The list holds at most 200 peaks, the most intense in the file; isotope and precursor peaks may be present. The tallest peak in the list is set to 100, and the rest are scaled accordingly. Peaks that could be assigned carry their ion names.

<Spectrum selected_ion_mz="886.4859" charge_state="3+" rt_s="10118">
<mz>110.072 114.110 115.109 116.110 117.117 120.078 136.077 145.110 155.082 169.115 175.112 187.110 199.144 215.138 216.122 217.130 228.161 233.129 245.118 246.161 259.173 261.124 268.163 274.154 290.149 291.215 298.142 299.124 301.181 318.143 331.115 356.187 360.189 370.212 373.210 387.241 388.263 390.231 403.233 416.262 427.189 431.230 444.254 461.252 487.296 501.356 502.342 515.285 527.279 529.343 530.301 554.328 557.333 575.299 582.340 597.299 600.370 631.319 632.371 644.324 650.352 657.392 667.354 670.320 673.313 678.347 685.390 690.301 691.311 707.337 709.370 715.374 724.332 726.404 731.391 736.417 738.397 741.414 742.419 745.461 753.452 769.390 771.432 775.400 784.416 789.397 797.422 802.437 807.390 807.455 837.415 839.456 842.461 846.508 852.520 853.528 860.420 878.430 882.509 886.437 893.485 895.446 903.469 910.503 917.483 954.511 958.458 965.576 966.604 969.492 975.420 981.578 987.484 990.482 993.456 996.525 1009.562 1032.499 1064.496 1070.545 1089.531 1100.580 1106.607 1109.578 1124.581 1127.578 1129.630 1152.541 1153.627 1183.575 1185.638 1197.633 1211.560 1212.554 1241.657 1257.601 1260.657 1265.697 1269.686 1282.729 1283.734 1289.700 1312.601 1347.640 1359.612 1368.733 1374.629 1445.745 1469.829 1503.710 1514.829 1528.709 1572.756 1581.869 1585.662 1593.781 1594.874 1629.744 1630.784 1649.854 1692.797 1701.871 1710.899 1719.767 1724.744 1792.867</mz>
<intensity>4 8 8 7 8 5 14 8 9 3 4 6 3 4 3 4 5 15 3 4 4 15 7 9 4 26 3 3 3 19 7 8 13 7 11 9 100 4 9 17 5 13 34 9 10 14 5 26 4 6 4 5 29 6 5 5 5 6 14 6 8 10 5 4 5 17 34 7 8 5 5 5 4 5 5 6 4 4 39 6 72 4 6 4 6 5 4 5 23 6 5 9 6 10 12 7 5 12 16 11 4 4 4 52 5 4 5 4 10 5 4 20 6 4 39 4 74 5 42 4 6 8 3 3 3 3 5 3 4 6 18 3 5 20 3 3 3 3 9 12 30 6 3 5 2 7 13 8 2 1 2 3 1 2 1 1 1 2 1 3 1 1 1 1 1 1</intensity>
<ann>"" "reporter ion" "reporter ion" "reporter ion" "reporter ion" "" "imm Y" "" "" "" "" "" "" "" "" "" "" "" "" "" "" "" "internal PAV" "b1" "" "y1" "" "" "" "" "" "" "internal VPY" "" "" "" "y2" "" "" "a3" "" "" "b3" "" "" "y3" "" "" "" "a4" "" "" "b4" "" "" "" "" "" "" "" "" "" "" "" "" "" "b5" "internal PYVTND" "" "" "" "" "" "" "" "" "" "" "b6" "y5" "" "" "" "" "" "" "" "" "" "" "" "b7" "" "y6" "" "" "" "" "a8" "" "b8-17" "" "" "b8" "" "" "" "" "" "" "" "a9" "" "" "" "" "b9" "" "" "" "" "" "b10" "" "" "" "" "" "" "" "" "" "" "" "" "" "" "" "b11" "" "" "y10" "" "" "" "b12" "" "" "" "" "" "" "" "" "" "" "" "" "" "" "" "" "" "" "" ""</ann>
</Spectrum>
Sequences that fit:
- [iTRAQ4plex]-EGLLQGPAVPYVTNDLTIMIPK[iTRAQ4plex] | very high, 99%
Mods: an iTRAQ 4-plex tag on the N-terminus and an iTRAQ 4-plex tag on K22
Molecular formula: C116[13C]6H201N27[15N]2O34S
Precursor error: -14.8 ppm
Protein: ABC transporter substrate-binding protein (DN052_12945, A0A2W1K1A2)
Protein positions: 161-182
Organism: Acidithiobacillus ferrooxidans
Observed mass: 2656.436 Da
Order taken from the database: G2-L3, T13-L16, I18-M19

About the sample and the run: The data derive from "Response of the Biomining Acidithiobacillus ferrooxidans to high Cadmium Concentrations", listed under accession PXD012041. Origin (species): Acidithiobacillus ferrooxidans ATCC 53993. Experimental condition: strain: ATCC 53993; material: cells; itraq mix: control (114), adapted to 100 mM CdSO4 (115), 60 min shock in 75 mM CdSO4 (116). The protease here was trypsin. Instrument | TripleTOF 5600.